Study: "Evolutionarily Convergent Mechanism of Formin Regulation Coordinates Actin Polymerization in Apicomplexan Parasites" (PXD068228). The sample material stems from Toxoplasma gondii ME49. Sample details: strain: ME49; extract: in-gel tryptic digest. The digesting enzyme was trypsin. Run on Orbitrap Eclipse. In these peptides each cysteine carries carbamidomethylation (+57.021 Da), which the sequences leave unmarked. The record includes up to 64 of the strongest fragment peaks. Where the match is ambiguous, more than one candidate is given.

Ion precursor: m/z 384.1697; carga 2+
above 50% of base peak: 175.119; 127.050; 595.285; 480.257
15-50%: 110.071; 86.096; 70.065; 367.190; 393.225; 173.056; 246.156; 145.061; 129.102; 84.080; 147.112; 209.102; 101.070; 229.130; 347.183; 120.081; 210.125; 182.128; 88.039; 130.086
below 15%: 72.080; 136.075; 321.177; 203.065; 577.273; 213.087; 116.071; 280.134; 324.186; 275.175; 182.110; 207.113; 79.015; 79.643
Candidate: GDDSFAR - 99%
Mods: none | Formula: C31H46N10O13 | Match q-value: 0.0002 | Protein match: Serine/threonine-protein kinase WNG1 (ROP35, A0A7J6K7Y0) | Location: 264-270 | Taxon: Toxoplasma gondii | Observed mass: 766.325 Da | Stretches of unproven order: G1-D2
Fragment assignments: 88.04 immonium D | 120.08 immonium F | 145.06 a2 | 173.06 b2 | 175.12 y1 | 203.07 DS internal | 229.13 y2-17 | 246.16 y2 | 393.23 y3 | 480.26 y4 | 577.27 y5-18 | 595.29 y5